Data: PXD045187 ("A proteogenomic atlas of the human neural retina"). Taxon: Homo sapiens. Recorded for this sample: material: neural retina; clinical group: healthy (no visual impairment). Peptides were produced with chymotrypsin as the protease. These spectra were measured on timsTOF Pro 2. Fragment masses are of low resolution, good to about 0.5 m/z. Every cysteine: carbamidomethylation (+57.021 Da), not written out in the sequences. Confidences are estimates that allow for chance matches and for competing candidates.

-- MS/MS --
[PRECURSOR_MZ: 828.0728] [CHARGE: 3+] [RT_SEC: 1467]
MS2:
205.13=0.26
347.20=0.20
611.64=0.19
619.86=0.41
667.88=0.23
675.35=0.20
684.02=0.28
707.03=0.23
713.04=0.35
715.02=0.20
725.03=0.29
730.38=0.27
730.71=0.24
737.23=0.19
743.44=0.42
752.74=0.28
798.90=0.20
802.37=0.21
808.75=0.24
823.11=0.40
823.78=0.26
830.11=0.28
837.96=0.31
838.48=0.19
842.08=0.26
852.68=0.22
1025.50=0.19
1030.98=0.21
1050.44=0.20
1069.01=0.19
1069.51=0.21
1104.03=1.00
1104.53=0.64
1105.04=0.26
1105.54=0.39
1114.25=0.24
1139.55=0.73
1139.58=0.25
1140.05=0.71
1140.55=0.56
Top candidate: KKMGQAVPAPTGAPPGGQPDYSAAW - 90%
Formula: C111H168N30O33S | Calculated monoisotopic mass: 2481.2111 Da | Explained intensity: 31% | Bond coverage: 6 of 24 | From protein: Far upstream element-binding protein 1 (FUBP1, Q96AE4) | Residues: 591-615 | Protein's organism: Homo sapiens | Order taken from the database: K1-V7, P8-P14, P15-Y21
Ion assignments: y1 (205.13), y3 (347.20), b14^2 (667.88), b21^3 (684.02), b22^3 (713.04), b7 (743.44), b21^2 (1025.50), b22^2 (1069.01), b23^2 (1104.03), b24^2 (1139.55)